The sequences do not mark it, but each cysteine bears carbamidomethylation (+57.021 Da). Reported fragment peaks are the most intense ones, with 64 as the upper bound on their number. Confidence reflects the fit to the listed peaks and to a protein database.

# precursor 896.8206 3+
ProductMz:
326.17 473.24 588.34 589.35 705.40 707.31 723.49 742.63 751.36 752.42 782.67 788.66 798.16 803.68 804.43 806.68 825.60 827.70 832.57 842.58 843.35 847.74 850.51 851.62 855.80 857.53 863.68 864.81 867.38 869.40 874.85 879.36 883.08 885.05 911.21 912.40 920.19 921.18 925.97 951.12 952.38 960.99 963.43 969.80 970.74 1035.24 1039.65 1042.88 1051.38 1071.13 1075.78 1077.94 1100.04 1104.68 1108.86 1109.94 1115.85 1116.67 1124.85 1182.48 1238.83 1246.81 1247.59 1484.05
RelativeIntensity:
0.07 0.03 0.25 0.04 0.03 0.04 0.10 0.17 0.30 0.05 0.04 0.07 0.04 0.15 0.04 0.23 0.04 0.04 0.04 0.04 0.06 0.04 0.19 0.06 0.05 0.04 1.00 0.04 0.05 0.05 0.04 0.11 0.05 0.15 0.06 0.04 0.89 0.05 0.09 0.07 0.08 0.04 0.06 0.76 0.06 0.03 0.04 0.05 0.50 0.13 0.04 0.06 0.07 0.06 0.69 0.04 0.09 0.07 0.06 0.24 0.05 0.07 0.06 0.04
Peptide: (+26)-IGEFDYVLNQPLYQLIEQVKPR
ID confidence: tentative
Assigned peaks: 863.68 y14²⁺; 920.19 y15²⁺; 969.80 y16²⁺; 1108.86 y18²⁺; 1051.38 y17²⁺; 751.36 b6; 588.34 b5; 1182.48 y19²⁺; 806.68 y13²⁺; 850.51 b7; 742.63 y12²⁺; 723.49 a6; 1246.81 y20²⁺; 326.17 b3; 963.43 b8; 752.42 b6 M+1; 589.35 b5 M+1; 1484.05 y12; 473.24 b4

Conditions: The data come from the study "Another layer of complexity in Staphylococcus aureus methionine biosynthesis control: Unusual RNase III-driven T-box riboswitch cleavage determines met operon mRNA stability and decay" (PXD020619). The material is from Staphylococcus aureus subsp. aureus str. Newman. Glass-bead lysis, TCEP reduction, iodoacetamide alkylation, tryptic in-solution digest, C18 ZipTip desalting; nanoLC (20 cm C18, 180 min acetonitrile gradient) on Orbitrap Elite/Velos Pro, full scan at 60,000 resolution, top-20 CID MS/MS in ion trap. Enzyme: trypsin. How were the ions fragmented? By CID. The fragment scans are low resolution (about ±0.5 m/z).